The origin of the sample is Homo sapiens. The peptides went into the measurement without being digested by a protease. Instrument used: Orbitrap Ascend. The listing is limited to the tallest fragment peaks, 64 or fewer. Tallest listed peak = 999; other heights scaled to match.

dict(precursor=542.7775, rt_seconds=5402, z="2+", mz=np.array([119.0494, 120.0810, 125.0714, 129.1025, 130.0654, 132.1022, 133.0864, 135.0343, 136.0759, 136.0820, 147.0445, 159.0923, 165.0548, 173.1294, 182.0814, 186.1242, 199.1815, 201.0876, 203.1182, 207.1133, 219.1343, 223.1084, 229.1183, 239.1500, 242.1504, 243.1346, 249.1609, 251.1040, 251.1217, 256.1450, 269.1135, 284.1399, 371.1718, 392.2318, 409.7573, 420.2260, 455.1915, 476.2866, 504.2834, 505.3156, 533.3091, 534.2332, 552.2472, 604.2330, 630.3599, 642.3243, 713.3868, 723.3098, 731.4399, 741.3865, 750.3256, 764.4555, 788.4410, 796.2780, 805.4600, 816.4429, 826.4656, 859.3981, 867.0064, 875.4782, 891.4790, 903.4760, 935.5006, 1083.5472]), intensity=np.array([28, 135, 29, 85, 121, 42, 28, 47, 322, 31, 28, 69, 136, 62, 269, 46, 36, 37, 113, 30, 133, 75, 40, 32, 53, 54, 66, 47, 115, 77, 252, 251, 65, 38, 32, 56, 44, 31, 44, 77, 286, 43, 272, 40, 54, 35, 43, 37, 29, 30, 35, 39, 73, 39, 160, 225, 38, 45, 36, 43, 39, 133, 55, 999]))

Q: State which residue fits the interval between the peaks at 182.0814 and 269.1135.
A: gap=87.0321; residue=serine (S); residue mass=87.0320

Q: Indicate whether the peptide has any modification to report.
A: None to report.

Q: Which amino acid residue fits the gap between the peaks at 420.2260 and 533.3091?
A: Taking the difference yields 113.0831, in agreement with leucine or isoleucine (L/I), residue mass 113.0841.

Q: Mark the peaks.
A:
  182.0814 y1
  269.1135 y2
  455.1915 y3
  552.2472 y4
  186.1242 b2
  420.2260 b4
  533.3091 b5
  630.3599 b6
  816.4429 b7
  903.4760 b8
  251.1040 y2-H2O
  534.2332 y4-H2O
  239.1500 b3-H2O
  392.2318 a4
  505.3156 a5
  875.4782 a8
  371.1718 int PWS
  476.2866 int KAYL
  136.0759 imm. Y
  159.0923 imm. W

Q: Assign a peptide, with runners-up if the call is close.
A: GKAYLPWSY
Estimated confidence: confident

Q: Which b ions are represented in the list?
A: b2, b4, b5, b6, b7 and b8.

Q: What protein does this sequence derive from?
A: UPF0462 protein C4orf33 (C4orf33, Q8N1A6), residues 116 to 124.

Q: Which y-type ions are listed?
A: y1, y2, y3 and y4.